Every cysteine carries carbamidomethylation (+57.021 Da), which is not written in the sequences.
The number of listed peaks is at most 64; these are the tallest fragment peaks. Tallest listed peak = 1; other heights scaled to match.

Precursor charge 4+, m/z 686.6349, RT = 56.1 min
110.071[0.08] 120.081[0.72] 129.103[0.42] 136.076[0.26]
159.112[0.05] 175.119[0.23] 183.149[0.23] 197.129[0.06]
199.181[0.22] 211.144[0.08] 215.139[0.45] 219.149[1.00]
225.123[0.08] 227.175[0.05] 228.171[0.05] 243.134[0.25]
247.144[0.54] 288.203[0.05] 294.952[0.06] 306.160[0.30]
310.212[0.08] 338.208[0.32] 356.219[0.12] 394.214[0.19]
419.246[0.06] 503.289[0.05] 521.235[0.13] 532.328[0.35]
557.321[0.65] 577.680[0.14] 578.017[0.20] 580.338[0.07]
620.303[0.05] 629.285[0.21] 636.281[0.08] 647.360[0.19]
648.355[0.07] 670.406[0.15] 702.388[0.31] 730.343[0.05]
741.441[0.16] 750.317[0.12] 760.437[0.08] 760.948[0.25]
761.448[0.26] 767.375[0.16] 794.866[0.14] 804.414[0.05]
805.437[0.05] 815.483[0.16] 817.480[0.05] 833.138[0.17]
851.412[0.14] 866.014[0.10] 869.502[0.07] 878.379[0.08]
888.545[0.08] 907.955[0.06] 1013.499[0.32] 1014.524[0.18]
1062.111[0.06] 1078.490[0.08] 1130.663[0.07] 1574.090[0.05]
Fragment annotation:
imm(F)	120.081
imm(Y)	136.076
y1	175.119
PI-CO internal	183.149
PI internal	211.144
LE-CO internal	215.139
a2	219.149
LE-H2O internal	225.123
VK internal	228.171
LE internal	243.134
b2	247.144
y2	288.203
b3	394.214
y3	419.246
KYND internal	521.235
y4	532.328
y9-NH3 2+	557.321
y14 3+	577.680
y14 3+ 13C	578.017
y5	647.360
y11-H2O 2+	670.406
y6	760.437
y12 2+	760.948
y12 2+ 13C	761.448
y13 2+	817.480
y20 3+	833.138
y14 2+	866.014
y7	888.545
b8	1013.499
y9	1130.663
Suggested sequence: VFFVKYNDPIYVKLEKLDIMIR, firm
Mods: none; Precursor error: -2.8 ppm; Matched intensity: 64%; Observed mass: 2742.510 Da; Order not fixed by the main ion series: V1-F2, V4-D8, Y11-K13, L14-E15

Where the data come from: Species sampled: Homo sapiens. Enzyme used for proteolysis: trypsin. How were the ions fragmented? By HCD.